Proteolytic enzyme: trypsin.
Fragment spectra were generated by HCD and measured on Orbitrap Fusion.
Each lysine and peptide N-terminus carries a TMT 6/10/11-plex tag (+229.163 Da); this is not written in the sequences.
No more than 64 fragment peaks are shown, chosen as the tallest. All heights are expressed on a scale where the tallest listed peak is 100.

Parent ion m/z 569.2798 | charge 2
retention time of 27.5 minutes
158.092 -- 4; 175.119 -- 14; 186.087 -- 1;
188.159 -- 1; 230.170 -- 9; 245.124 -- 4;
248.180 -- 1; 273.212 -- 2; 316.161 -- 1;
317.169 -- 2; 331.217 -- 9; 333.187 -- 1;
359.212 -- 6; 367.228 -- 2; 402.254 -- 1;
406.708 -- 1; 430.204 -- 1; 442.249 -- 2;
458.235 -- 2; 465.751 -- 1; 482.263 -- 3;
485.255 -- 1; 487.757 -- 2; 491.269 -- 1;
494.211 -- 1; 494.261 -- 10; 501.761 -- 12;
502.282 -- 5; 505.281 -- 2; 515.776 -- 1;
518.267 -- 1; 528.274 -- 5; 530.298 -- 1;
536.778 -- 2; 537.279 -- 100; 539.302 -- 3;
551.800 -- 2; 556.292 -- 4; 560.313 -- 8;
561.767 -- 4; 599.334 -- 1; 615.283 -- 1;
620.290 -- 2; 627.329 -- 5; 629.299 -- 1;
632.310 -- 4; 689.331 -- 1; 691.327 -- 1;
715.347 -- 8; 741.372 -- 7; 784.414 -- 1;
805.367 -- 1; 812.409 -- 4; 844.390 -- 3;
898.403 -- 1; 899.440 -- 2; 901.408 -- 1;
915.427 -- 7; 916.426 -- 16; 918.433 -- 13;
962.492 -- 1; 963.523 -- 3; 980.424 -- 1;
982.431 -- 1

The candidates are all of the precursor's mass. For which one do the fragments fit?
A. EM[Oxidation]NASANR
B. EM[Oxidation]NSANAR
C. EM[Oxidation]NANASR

C, namely EM[Oxidation]NANASR.

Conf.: 99%
Annotation: 175.119: y1; 333.187: y3; 518.267: y5; 632.310: y6; 359.212: b1; 620.290: b3; 691.327: b4; 805.367: b5; 158.092: y1-NH3; 245.124: y2-NH3; 316.161: y3-NH3; 430.204: y4-NH3; 615.283: y6-NH3; 715.347: y7-CH4SO; 442.249: b2-CH4SO; 556.292: b3-CH4SO; 627.329: b4-CH4SO; 741.372: b5-CH4SO; 812.409: b6-CH4SO; 899.440: b7-CH4SO; 331.217: a1; 537.279: parent-CH4SO 2+; 230.170: tag ion